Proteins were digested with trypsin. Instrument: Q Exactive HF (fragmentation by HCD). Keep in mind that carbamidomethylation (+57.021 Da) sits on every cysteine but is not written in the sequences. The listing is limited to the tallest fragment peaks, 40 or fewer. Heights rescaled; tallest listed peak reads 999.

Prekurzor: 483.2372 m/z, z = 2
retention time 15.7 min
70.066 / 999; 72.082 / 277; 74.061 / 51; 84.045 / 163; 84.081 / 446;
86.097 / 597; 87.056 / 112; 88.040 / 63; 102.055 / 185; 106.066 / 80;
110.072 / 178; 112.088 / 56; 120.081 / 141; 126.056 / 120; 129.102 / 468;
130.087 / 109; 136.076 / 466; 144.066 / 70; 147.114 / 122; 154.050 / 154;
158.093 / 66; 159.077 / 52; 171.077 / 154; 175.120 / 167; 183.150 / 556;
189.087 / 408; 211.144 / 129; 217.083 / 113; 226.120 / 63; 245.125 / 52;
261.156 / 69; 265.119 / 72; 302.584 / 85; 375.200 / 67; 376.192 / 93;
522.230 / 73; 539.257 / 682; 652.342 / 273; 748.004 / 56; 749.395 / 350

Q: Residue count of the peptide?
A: Its length is 8 residues.

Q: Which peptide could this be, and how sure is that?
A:
1. SEPIYNSR	0.99

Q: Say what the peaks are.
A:
immonium P: 70.066
immonium E-H2O: 84.045
immonium L/I: 86.097
immonium N: 87.056
immonium E: 102.055
immonium R-NH3: 112.088
immonium Y: 136.076
y1-NH3: 158.093
y1: 175.120
internal-PI-CO: 183.150
a2: 189.087
internal-PI: 211.144
b2: 217.083
y2-NH3: 245.125
y6^2: 375.200
y3: 376.192
y4-NH3: 522.230
y4: 539.257
y5: 652.342
y6: 749.395